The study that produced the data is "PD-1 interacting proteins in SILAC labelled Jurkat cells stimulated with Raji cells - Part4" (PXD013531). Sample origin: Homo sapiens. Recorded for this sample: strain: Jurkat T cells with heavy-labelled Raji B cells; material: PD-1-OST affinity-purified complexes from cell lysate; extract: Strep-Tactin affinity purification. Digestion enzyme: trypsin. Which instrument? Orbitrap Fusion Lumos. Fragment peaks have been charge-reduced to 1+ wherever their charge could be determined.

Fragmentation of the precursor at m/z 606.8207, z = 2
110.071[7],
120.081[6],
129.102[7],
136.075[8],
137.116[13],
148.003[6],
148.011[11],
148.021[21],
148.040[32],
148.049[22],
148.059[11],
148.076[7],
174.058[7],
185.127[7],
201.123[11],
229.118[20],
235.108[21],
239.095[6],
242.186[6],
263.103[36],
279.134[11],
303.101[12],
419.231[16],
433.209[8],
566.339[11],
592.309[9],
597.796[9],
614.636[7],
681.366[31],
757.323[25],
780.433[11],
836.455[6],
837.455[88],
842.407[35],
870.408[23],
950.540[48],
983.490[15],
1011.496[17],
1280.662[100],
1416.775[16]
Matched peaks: 185.127 -> y1+ +R[Label:13C(6)15N(4)], 566.339 -> y5+, 681.366 -> y6+ +D, 780.433 -> y7+ +V, 837.455 -> y8+ +G, 419.231 -> y8++, 950.540 -> y9+ +I, 263.103 -> b2+ +DF, 433.209 -> b4+ +IG, 1011.496 -> b10-NH3+, 235.108 -> a2+, 120.081 -> imm F
Hits:
#1 DFIGVDSTGK[Label:13C(6)15N(2)]R[Label:13C(6)15N(4)] (99%)
PTMs: a heavy SILAC label on K10 and a heavy SILAC label on R11; Formula: C39[13C]12H83N9[15N]6O18; Monoisotopic mass: 1211.6265 Da; Mass error: +0.3 ppm; Intensity explained: 39%; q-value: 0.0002; Source protein: Translation initiation factor eIF2B subunit gamma (EIF2B3, Q9NR50); Taxon: Homo sapiens; Order taken from the database: D1-F2, S7-K10